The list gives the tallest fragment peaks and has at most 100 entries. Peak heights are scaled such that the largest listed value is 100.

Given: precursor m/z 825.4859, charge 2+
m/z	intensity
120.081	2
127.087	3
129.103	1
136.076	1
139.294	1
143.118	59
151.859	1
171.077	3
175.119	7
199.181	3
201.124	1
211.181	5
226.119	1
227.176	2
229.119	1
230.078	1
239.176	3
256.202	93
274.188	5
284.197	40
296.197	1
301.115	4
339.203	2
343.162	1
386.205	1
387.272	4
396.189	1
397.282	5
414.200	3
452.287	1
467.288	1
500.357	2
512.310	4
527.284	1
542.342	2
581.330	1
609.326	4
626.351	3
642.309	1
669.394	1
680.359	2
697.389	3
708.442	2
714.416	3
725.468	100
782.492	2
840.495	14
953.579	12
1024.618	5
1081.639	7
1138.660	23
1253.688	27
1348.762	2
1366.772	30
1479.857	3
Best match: [Carbamidomethyl]-LLLDGGAIDPQLIVR
Chance of being right: 75%
Alternatives: none
Neutral mass: 1648.957 Da
Annotation:
143.118 → a1
175.119 → y1
199.181 → int(LL-CO)
201.124 → int(LD-CO)
226.119 → int(PQ)
227.176 → int(LL)
229.119 → int(LD)
230.078 → int(DGG)
256.202 → a2
274.188 → y2
284.197 → b2
301.115 → int(DGGA)
339.203 → int(PQL)
343.162 → int(LDGG)
387.272 → y3
397.282 → b3
452.287 → int(PQLI)
500.357 → y4
512.310 → b4
626.351 → b6
669.394 → a7
697.389 → b7
708.442 → y6-NH3
725.468 → y6
840.495 → y7
953.579 → y8
1024.618 → y9
1081.639 → y10
1138.660 → y11
1253.688 → y12
1348.762 → y13-H2O
1366.772 → y13
1479.857 → y14

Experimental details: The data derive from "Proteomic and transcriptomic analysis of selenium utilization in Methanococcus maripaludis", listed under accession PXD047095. The specimen is from Methanococcus maripaludis. Conditions of this sample: strain: JJ (DSM 2067); genome: CP026606; material: cells; medium: McSe medium. The proteins were cleaved with trypsin. The instrument in this experiment was Q Exactive; ions were fragmented by HCD.